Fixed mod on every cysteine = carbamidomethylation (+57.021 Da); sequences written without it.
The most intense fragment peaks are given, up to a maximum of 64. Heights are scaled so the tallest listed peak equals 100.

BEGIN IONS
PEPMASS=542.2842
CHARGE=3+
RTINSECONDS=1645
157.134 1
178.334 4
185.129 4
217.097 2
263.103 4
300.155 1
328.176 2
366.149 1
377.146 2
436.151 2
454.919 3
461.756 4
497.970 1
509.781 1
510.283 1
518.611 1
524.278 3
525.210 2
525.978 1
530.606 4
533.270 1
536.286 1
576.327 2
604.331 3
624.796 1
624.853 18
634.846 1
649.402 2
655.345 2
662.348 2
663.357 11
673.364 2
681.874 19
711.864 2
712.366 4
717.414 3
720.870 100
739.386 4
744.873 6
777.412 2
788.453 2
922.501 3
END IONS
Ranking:
  FDNPTKPIGPFYTK (confidence 0.99)
Modified residues: none
Monoisotopic mass: 1623.8297 Da
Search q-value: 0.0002
Measured neutral mass: 1623.831 Da
Fragment matches: 263.10: b2 | 328.18: y5++ | 377.15: b3 | 454.92: y12+++ | 461.76: y8++ | 536.29: prec-H2O+++ | 576.33: y10++ | 624.85: y11++ | 655.35: y5 | 673.36: y12-NH3++ | 681.87: y12++ | 712.37: y6 | 739.39: y13++ | 922.50: y8

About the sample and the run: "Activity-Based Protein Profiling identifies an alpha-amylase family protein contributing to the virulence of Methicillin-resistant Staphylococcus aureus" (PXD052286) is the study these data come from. Organism(s): Staphylococcus aureus. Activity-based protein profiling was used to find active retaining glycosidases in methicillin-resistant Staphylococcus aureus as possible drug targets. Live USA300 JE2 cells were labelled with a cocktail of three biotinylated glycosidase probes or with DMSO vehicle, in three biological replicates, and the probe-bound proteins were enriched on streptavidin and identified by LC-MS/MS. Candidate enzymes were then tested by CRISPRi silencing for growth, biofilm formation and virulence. Protease: trypsin. Acquisition details: instrument LTQ Orbitrap, fragmentation CID.